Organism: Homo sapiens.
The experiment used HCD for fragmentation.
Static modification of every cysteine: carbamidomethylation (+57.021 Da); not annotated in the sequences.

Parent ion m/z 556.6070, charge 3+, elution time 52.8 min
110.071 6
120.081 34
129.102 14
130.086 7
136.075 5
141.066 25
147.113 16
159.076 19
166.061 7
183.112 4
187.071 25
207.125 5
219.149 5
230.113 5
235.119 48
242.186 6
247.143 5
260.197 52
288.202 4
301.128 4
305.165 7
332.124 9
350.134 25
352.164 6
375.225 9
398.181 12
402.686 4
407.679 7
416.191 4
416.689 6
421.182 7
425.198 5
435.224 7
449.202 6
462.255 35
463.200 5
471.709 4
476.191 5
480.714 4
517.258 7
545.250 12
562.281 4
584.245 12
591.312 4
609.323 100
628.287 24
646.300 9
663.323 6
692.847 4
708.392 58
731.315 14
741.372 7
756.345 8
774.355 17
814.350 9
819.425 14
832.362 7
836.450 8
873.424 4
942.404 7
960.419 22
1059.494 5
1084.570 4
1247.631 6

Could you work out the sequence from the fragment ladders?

A precursor at m/z 556.6070 with charge 3+ means a neutral mass of 1666.799 Da.

y series read C-terminus first; origin at water plus a proton (19.018):
y1 147.113: +128.095 = K
y2 260.197: +113.084 = L/I
y3 375.225: +115.028 = D
y4 462.255: +87.030 = S
y5 609.323: +147.068 = F
y6 708.392: +99.069 = V
y7 836.450: +128.058 = Q
y9 1084.570: +248.120 = possibly F + T
y10 1247.631: +163.061 = Y
Intact peptide (MH+) less the final y ion: 420.18 = a gap, left open

b ions, from the N-terminus, starting at a proton (1.007):
b ion 187.071: +186.064 = possibly W, or A + D, or E + G
b ion 421.182: +234.111 = possibly A + Y, or F + S, or H + P
b ion 584.245: +163.063 = Y
b ion 731.315: +147.070 = F
b ion 832.362: +101.047 = T
b ion 960.419: +128.057 = Q
b ion 1059.494: +99.075 = V

Result: <186.064><234.111>YFTQVFSDLK, incomplete where a mass is shown. Read L as L or I.

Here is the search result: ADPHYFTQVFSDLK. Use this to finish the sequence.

186.064 Da is AD, whose residues add up to 186.064.
234.111 Da is PH, whose residues add up to 234.112.
Peptide mass: 1666.799 Da (calculated).

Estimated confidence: 99%
Interpreted peaks:
147.11,y1
260.20,y2
375.23,y3
462.26,y4
609.32,y5
305.17,y5^2
708.39,y6
836.45,y7
1084.57,y9
1247.63,y10
692.85,y11^2
741.37,y12^2
187.07,b2
421.18,b4
584.25,b5
731.32,b6
832.36,b7
416.69,b7^2
960.42,b8
480.71,b8^2
1059.49,b9
129.10,y1-H2O
130.09,y1-NH3
242.19,y2-H2O
591.31,y5-H2O
819.43,y7-NH3
814.35,b7-H2O
407.68,b7-H2O^2
942.40,b8-H2O
471.71,b8-H2O^2
159.08,a2
207.13,int(PH-CO)
219.15,int(VF-CO)
230.11,int(TQ)
235.12,int(PH)
247.14,int(VF)
301.13,int(HY)
332.12,int(FSD-H2O)
350.13,int(FSD)
398.18,int(PHY)
449.20,int(VFSD)
545.25,int(PHYF)
646.30,int(PHYFT)
774.36,int(PHYFTQ)
110.07,imm H
120.08,imm F
136.08,imm Y